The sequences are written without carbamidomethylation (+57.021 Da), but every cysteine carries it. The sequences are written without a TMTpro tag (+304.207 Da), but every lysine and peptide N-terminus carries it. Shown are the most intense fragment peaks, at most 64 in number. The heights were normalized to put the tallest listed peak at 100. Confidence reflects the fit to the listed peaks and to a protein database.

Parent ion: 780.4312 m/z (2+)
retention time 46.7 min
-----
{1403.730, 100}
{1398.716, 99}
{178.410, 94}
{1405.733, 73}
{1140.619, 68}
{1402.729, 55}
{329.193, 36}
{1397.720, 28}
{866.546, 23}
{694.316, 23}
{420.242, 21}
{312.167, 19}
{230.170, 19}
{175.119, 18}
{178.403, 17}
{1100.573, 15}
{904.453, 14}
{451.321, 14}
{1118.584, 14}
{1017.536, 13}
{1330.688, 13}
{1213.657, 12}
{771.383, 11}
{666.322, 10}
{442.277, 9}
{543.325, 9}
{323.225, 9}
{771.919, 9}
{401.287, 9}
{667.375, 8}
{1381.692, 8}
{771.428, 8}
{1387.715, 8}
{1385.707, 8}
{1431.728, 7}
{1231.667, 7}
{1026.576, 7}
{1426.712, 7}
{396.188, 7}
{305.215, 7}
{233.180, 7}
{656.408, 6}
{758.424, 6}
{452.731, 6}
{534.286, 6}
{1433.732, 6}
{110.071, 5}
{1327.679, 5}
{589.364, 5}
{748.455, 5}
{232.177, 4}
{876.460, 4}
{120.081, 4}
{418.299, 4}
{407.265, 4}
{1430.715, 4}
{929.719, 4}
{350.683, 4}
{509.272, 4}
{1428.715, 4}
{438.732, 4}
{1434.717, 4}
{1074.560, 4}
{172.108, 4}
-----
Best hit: DNCPLLTIPGR [99%]
Share of listed intensity explained: 34%
Protein: ATP-dependent RNA helicase DHX15 (DHX15, O43143)
Observed mass: 1558.848 Da
Residues whose order the peaks leave open: P4-L5, P9-G10
Annotated peaks: y1 at 175.12, cleaved tag at 305.22, y3-NH3 at 312.17, y3 at 329.19, b1 at 420.24, y4 at 442.28, b2 at 534.29, y5 at 543.33, y6 at 656.41, a3 at 666.32, b3 at 694.32, prec-H2O++ at 771.43, prec-NH3++ at 771.92, y8 at 866.55, a5 at 876.46, b5 at 904.45, b6 at 1017.54, y9 at 1026.58, b7-H2O at 1100.57, b7 at 1118.58, y10 at 1140.62, b8-H2O at 1213.66, b8 at 1231.67

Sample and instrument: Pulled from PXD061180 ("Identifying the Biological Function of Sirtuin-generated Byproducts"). Sampled organism(s): Homo sapiens. Recorded for this sample: strain: HCT116; material: cell lysate; extract: soluble fraction after 48-58 °C heat gradient; multiplexed treatments: water control, O-acetyl-ADP-ribose, ADP-ribose, nicotinamide, NAD, AMP (1 mM each). The enzyme used for digestion was trypsin. Mass spectrometer Orbitrap Fusion Lumos, fragmentation HCD.